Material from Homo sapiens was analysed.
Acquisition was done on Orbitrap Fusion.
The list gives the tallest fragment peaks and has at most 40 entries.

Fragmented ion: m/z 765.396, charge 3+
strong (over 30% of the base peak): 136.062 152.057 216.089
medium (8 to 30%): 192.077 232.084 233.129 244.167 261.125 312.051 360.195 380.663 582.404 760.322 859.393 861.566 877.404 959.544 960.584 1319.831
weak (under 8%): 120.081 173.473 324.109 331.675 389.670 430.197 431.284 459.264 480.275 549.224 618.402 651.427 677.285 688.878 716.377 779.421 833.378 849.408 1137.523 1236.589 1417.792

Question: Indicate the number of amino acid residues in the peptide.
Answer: Residue count: 19.

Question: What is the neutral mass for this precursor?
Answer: M = (m/z − 1.00728) × 3 = 2293.166 Da.

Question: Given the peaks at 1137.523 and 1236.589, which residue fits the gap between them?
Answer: Measured gap 99.066 versus residue mass 99.068: a match to valine (V).

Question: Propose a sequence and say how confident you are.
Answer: RS[Phospho]PQQTVPYVVPLS[Phospho]PKLPK
Match confidence: high

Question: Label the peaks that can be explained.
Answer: 861.566 y8-H3PO4, 859.393 b7-H2O, 959.544 y8, 877.404 b7, 760.322 b6-H2O, 360.195 int VPY, 380.663 b6-H2O++, 244.167 y2, 1319.831 y12-H3PO4, 582.404 y5, 431.284 y8-H3PO4++, 480.275 y8++, 677.285 b5, 716.377 int PLS[Phospho]PKL, 324.109 b2, 1137.523 b9, 849.408 a7, 549.224 b4, 779.421 b7-H3PO4, 430.197 b7-H2O++, 389.670 b6++, 459.264 int VPYV, 651.427 y6-H3PO4, 1417.792 y12, 1236.589 b10

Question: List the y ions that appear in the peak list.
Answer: y2, y5, y8 and y12.

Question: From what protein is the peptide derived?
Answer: Sex comb on midleg-like protein 2 (SCML2, Q9UQR0), residues 498 to 516.

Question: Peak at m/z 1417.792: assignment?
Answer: The peak at m/z 1417.792 is the ion y12, which here means the last 12 residues (PYVVPLSPKLPK), charge 1+.

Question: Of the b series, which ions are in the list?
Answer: b2, b4, b5, b6, b7, b9 and b10.